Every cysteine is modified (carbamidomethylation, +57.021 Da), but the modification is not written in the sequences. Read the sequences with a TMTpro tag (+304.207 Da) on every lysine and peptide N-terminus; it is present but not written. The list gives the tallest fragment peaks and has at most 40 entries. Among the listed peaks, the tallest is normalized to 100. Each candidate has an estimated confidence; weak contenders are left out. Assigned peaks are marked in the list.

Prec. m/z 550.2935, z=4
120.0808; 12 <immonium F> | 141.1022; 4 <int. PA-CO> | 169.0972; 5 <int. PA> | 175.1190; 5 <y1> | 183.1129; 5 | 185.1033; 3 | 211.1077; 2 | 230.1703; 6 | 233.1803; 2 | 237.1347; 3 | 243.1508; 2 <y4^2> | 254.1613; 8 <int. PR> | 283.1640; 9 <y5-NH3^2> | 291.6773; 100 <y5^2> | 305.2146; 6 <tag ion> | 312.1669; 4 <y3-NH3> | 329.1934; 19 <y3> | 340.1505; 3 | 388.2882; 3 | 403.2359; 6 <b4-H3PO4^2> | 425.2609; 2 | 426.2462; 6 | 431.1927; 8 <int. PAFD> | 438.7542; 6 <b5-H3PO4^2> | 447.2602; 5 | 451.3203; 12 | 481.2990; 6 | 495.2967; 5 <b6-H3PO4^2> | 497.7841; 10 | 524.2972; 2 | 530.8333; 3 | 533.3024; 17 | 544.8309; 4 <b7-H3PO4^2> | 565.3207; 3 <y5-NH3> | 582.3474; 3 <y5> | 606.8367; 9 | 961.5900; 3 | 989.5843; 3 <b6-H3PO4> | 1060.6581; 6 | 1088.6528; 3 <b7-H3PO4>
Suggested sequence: RQFS(ph)ALVPAFDPRPGR
Certainty: 0.99
Modifications: phosphorylation on S4 | Formula: C90[13C]7H154N27[15N]2O27P | Calculated mass: 2197.1482 Da | Error: -1.5 ppm | Bonds covered: 4 of 15 | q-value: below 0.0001 | Taxon: Homo sapiens | Precursor neutral mass: 2197.145 Da | Order not fixed by the main ion series: R1-D11, P14-G15

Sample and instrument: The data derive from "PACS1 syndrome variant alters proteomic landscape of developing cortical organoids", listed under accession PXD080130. The sample material stems from Homo sapiens. Sample details: material: cortical organoids. The digestion used trypsin. Acquired on Orbitrap Fusion Lumos with HCD.